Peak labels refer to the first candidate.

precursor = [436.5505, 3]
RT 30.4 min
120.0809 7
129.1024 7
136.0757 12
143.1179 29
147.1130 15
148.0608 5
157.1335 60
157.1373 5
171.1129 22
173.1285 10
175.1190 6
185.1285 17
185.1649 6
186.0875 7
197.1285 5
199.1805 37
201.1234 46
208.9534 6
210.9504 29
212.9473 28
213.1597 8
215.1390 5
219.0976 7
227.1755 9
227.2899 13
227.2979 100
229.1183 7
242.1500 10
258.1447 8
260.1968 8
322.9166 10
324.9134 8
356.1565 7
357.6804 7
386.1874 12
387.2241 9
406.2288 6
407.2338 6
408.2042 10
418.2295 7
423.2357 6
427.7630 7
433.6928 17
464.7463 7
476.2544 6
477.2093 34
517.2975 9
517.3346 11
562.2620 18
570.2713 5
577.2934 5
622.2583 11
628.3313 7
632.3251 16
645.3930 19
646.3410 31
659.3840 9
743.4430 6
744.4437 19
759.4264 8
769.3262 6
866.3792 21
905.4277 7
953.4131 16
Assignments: y1 +E 148.0608 | y2 +A 219.0976 | y3 +H 356.1565 | y5 +HE 622.2583 | y6 +F 769.3262 | y7 +P 866.3792 | y7 2+ 433.6928 | y8 +S 953.4131 | y8 2+ 477.2093 | y10 2+ +GI 562.2620 | b2 +AL 185.1285 | b3 +G 242.1500 | a2 157.1335 | internal GIS 258.1447 | immonium F 120.0809
Best match: ALGISPFHEHAE
P(correct): 0.99
Modifications: none | Chemical formula: C59H86N16O18 | Calculated mass: 1306.6306 Da | Precursor error: -0.7 ppm | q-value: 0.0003 | Protein match: Transthyretin (TTR, P02766) | Protein positions: 101-112 | Precursor neutral mass: 1306.630 Da | Residues the ladder does not order: A1-L2, H8-E9

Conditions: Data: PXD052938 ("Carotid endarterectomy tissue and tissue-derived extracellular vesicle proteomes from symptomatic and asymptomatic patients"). The sample originates from Homo sapiens. Peptides were produced with trypsin as the protease. Instrument: Orbitrap Exploris 480 (fragmentation by HCD).